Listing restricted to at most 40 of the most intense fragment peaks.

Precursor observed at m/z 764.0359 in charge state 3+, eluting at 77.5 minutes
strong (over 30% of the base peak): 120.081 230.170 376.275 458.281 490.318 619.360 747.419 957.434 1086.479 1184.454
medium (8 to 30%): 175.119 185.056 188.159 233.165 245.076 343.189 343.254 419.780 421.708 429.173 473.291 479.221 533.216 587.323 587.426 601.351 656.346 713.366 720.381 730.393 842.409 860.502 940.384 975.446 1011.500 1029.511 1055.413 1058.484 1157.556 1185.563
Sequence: [TMT6plex]-LDES[Phospho]GEDEVFLQENK[TMT6plex] - very strong, 99%
Chemical formula: C90[13C]8H155N20[15N]2O38P
Explained intensity: 78%
Backbone bonds with an ion: 11 of 14
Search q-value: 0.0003
Protein match: PH and SEC7 domain-containing protein 3 (PSD3, Q9NYI0)
Location: 384-398
Species: Homo sapiens
Residues whose order the peaks leave open: S4-E6, V9-F10
Peak annotations: cleaved tag = 230.170; imm F = 120.081; y3 = 619.360; y2 = 490.318; b7-98 = 957.434; b8-98 = 1086.479; y1 = 376.275; b2 = 458.281; y4 = 747.419; b8 = 1184.454; b6-98 = 842.409; y4-17 = 730.393; b5-98 = 713.366; b7 = 1055.413; int DE = 245.076; y5 = 860.502; b4-98 = 656.346; b3 = 587.323; b6 = 940.384; b1 = 343.254; y2-17 = 473.291; y3-18 = 601.351

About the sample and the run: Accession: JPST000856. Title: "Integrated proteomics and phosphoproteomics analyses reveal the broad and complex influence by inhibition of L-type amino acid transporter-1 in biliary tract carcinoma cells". This sample is of Homo sapiens origin. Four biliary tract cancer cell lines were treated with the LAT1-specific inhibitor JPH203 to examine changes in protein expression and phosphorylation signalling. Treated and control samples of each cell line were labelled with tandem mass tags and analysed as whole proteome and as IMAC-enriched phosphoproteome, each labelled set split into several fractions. Recorded for this sample: strain: KKU-213; material: biliary tract cancer cells; extract: IMAC phosphopeptide enrichment. The protease used was trypsin. MS/MS acquired on Q Exactive.